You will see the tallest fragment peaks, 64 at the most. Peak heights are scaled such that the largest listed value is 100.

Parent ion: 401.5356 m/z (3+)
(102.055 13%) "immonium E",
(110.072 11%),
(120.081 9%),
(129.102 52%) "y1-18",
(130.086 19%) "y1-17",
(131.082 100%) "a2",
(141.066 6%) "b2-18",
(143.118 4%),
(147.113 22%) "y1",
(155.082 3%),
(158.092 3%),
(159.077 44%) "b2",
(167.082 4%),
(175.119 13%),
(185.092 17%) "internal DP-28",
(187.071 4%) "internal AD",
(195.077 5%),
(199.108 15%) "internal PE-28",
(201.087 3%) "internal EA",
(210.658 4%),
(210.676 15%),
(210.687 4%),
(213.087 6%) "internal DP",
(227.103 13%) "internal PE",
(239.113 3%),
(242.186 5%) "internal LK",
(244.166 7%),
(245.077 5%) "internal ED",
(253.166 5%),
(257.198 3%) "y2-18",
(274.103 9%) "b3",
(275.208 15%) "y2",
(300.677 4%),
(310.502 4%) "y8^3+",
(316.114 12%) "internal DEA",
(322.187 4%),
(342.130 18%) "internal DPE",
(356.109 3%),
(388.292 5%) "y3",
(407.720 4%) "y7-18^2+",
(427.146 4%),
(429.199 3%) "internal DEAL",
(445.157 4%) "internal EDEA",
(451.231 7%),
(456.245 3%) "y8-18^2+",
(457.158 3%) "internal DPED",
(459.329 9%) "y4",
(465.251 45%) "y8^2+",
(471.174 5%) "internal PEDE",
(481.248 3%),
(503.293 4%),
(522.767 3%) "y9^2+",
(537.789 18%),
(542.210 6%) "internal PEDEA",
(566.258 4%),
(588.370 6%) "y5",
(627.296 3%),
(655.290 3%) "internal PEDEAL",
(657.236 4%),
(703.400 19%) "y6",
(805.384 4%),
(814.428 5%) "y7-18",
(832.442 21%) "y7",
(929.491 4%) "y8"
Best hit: SADPEDEALKK
Certainty: very high
Modifications: none | Molecular formula: C50H83N13O21 | Intensity explained: 78% | Bonds covered: 9 of 10 | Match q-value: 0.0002 | Source protein: Rho GDP-dissociation inhibitor 3 (A0A1I8HRT4) | Stretches of unproven order: S1-A2

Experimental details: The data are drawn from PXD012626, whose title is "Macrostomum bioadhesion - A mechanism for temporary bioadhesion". Species sampled: Macrostomum lignano. Sample details: strain: DV1; material: tail tissue; extract: deglycosylated. Proteins were digested with trypsin. Fragmentation was carried out by HCD, with Q Exactive as the instrument.